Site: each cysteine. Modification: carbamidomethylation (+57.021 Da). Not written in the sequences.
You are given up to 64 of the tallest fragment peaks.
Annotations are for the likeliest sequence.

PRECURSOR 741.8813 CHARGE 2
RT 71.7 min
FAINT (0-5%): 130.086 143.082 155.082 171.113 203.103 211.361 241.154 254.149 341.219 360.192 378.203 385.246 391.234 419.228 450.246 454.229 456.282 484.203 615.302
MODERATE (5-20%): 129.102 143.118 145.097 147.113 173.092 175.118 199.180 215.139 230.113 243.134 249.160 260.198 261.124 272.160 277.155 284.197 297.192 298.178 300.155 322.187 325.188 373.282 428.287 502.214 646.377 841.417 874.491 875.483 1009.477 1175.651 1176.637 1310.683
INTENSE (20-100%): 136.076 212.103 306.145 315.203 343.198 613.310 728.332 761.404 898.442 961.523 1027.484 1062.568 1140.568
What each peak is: immonium Y 136.076, GL-CO internal 143.118, a2 145.097, b2-H2O 155.082, GL internal 171.113, b2 173.092, y1 175.118, b3-H2O 212.103, IE-CO internal 215.139, b3 230.113, IE internal 243.134, TGL-H2O internal 254.149, TGL internal 272.160, GLI internal 284.197, IEG internal 300.155, a4 315.203, y2 322.187, b4-H2O 325.188, b4 343.198, TGLI internal 385.246, a5 428.287, y3 450.246, b5 456.282, y4 613.310, y5 728.332, y6 841.417, y7 898.442, y8-H2O 1009.477, y8 1027.484, y9 1140.568, y11 1310.683
Candidates, best first:
* ATGLIEGLDYQFR (99%)
PTMs: none; Formula: C67H103N17O21; Monoisotopic mass: 1481.7514 Da; Mass error: -2.3 ppm; Bond coverage: 11 of 12; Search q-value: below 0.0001; Taxon: Mus musculus; Stretches of unproven order: A1-T2

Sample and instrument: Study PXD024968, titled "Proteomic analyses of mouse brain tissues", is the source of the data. This one is from Mus musculus. Proteolytic enzyme: trypsin. Acquisition: HCD on Q Exactive HF.